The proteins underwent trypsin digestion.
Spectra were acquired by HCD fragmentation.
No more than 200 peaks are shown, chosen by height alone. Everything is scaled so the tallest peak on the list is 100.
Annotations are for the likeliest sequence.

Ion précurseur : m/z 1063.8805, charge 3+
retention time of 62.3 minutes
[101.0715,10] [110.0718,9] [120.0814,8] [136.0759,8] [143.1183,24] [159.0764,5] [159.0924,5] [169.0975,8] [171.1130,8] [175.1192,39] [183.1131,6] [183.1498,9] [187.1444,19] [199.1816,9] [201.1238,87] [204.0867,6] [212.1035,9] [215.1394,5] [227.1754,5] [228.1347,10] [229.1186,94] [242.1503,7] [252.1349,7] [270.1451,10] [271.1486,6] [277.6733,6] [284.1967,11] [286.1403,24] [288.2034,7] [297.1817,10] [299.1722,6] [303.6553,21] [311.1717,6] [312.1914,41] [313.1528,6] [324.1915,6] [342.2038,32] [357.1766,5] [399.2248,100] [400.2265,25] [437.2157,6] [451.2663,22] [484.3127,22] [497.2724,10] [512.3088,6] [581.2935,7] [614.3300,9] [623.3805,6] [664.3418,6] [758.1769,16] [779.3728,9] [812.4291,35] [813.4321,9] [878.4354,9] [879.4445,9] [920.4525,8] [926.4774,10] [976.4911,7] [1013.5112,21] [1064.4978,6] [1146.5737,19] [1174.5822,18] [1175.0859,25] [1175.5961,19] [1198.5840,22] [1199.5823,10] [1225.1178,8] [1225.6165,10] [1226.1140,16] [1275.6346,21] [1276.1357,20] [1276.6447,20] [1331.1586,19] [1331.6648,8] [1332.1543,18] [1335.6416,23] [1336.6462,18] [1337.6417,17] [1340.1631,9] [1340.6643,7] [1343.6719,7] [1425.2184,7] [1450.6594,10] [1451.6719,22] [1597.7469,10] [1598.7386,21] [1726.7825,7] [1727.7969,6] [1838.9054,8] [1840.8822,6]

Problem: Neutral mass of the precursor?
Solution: The expression (m/z − 1.00728) × 3 evaluates to 3188.620 Da.

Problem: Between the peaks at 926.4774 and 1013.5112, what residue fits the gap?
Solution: A difference of 87.0338 is observed; it matches serine (S), residue mass 87.0320.

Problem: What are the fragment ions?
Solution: 399.2248 b4, 229.1186 b2, 201.1238 a2, 175.1192 y1, 812.4291 y6, 342.2038 b3, 400.2265 b4 isotope, 1175.0859 y20 2+ isotope, 143.1183 LG-CO internal, 1335.6416 y11, 1198.5840 y10, 484.3127 a5, 451.2663 y3, 1275.6346 y22 2+, 1013.5112 y8, 1276.6447 y22 2+ 2nd isotope, 1276.1357 y22 2+ isotope, 1331.1586 y23-NH3 2+, 1175.5961 y20 2+ 2nd isotope, 1336.6462 y11 isotope, 1174.5822 y20 2+, 1337.6417 y11 2nd isotope, 1226.1140 y21 2+ 2nd isotope, 284.1967 LLG internal, 1199.5823 y10 isotope, 1450.6594 y12, 1597.7469 y13, 1225.6165 y21 2+ isotope, 101.0715 Q immonium, 926.4774 y7, 110.0718 H immonium, 813.4321 y6 isotope, 199.1816 LL-CO internal, 212.1035 NP internal, 614.3300 y4, 1331.6648 y23-NH3 2+ isotope, 1225.1178 y21 2+, 136.0759 Y immonium, 120.0814 F immonium, 171.1130 LG internal, 1838.9054 y15, 242.1503 IQ internal, 288.2034 y2, 976.4911 y16 2+, 299.1722 GIQ internal, 313.1528 NPT internal, 512.3088 b5, 324.1915 b3-H2O, 357.1766 TTGP internal, 159.0764 TG internal, 227.1754 LL internal

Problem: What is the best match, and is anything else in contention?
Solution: {"DLLGIQTTGPLELLQFDHGQSNPTYYIR": "high"}

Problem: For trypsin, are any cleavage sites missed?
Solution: None were missed.

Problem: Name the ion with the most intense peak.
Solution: The peak at m/z 399.2248 is the ion b4, which here means the first 4 residues (DLLG), charge 1+.

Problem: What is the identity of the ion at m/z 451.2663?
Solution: The peak at m/z 451.2663 belongs to y3, i.e. the last 3 residues (YIR), charge 1+.